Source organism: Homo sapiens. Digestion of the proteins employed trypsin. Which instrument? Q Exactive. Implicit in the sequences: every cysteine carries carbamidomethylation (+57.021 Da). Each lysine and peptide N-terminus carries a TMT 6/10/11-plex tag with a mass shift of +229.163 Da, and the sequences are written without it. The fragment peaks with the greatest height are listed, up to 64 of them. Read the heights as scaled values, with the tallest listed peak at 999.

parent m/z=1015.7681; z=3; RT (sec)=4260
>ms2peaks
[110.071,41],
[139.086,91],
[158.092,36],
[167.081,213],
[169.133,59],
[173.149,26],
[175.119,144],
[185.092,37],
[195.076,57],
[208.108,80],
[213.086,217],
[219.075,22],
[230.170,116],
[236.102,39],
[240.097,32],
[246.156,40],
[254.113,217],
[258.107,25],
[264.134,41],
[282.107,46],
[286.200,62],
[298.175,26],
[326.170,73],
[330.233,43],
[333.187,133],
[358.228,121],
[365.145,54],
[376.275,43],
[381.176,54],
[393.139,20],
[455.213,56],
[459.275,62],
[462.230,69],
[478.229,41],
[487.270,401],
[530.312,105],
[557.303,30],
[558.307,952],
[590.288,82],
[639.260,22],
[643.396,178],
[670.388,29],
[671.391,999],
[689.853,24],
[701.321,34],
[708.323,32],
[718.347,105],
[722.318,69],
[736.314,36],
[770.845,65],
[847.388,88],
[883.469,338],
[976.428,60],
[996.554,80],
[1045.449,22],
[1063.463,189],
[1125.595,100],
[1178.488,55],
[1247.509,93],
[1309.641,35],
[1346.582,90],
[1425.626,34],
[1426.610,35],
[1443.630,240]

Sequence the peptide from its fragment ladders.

The neutral mass of the precursor (m/z 1015.7681, 3+) is 3044.282 Da.

y series (read from the C-terminus; start 19.018, water plus a proton):
y1 175.119: +156.101 = R
y2 246.156: +71.037 = A
y3 333.187: +87.031 = S
y4 462.230: +129.043 = E
y5 590.288: +128.058 = Q
y6 718.347: +128.059 = Q
y7 847.388: +129.041 = E
y8 976.428: +129.040 = E
y9 1063.463: +87.035 = S
y10 1178.488: +115.025 = D
From the last y ion to the whole peptide (MH+): 1866.80 = an unresolved gap

The b ladder begins at 1.007 (a proton) and is read from the N-terminus:
b1 358.228: +357.221 = Q with the terminal +229.16
b2 487.270: +129.042 = E
b3 558.307: +71.037 = A
b4 671.391: +113.084 = L/I
b6 883.469: +212.078 = possibly D + P
b7 996.554: +113.085 = L/I
b8 1125.595: +129.041 = E

Between the cleavages of b 1125.595 and y 1178.488, by the precursor mass: 742.21 = an unresolved gap

These singly charged ions give only part of the sequence: QEAL[212.078 Da]LE[742.21 Da]DSEEQQESAR. Leu and Ile weigh the same, so both are written L.

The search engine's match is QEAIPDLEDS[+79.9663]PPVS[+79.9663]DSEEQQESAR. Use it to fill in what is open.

212.078 = PD (calculated 212.080)
742.21 = DS[+79.9663]PPVS[+79.9663] (calculated 742.198)
The whole peptide comes to 3044.274 Da, against 3044.282 measured.

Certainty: 0.99
Annotated peaks: 175.119 -> y(1), 246.156 -> y(2), 333.187 -> y(3), 462.230 -> y(4), 590.288 -> y(5), 718.347 -> y(6), 847.388 -> y(7), 976.428 -> y(8), 1063.463 -> y(9), 1178.488 -> y(10), 358.228 -> b(1), 487.270 -> b(2), 558.307 -> b(3), 671.391 -> b(4), 883.469 -> b(6), 996.554 -> b(7), 1125.595 -> b(8), 158.092 -> y(1)-NH3, 701.321 -> y(6)-NH3, 1045.449 -> y(9)-H2O, 1247.509 -> y(11)-H3PO4, 1346.582 -> y(12)-H3PO4, 1443.630 -> y(13)-H3PO4, 722.318 -> y(13)-H3PO4++, 770.845 -> y(14)-H3PO4++, 1309.641 -> b(10)-H3PO4, 330.233 -> a(1), 459.275 -> a(2), 530.312 -> a(3), 643.396 -> a(4), 185.092 -> PD-CO internal, 213.086 -> PD internal, 240.097 -> EQ-H2O internal, 258.107 -> EQ internal, 326.170 -> IPD internal, 455.213 -> PDLE internal, 230.170 -> intact tag